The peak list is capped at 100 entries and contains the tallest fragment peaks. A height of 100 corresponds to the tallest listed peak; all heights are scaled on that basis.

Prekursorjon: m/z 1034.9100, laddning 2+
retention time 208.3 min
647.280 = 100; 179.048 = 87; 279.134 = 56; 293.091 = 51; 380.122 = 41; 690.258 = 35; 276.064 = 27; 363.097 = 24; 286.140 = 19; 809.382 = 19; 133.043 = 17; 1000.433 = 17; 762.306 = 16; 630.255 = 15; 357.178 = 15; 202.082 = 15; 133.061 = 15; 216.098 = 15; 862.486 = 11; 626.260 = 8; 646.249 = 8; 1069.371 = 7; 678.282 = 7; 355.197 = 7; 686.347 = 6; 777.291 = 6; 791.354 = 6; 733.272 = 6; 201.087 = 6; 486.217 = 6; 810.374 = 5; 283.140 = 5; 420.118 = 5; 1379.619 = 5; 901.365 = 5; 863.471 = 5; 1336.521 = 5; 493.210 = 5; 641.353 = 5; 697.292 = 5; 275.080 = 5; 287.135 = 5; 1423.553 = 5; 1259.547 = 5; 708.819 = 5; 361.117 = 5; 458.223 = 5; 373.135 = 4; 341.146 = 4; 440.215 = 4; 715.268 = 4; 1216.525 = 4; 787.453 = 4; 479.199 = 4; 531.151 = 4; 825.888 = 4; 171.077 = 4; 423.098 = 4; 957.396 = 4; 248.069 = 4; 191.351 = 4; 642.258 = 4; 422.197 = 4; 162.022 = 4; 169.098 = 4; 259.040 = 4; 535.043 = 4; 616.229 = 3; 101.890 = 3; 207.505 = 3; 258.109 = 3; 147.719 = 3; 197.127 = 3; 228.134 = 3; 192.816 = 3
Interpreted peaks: 179.05: y1, 293.09: y2, 380.12: y3, 493.21: y4, 647.28: y6, 762.31: y7, 1069.37: y9, 1336.52: y12, 1423.55: y13, 286.14: b3, 357.18: b4, 486.22: b5, 646.25: b6, 733.27: b7, 901.37: b9, 1000.43: b10, 275.08: y2-H2O, 276.06: y2-NH3, 363.10: y3-NH3, 630.26: y6-NH3, 715.27: b7-H2O, 458.22: a5, 169.10: int PA, 201.09: int AE, 202.08: int SN, 248.07: int C(+57.02)S, 355.20: int SPAV, 361.12: int AEC(+57.02), 423.10: int C(+57.02)M(+15.99)D, 690.26: int PAVC(+57.02)M(+15.99)D, 133.04: immonium C(cam)
Ranking:
1. GDIAEC(+57.02)SPAVC(+57.02)M(+15.99)DPGLSNC(+57.02): near certain, 99%
Modified residues: carbamidomethylation on C6, carbamidomethylation on C11, oxidation on M12 and carbamidomethylation on C19 | Monoisotopic mass: 2067.8006 Da | Matched intensity: 66% | Species: Homo sapiens | Neutral mass: 2067.805 Da

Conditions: This sample is of Homo sapiens origin. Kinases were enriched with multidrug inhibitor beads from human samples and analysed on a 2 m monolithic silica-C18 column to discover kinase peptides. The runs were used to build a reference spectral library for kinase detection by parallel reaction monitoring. Recorded for this sample: extract: multidrug inhibitor bead kinase enrichment; method: 2 m monolithic silica-C18 column, Q Exactive. Fragmentation type: HCD.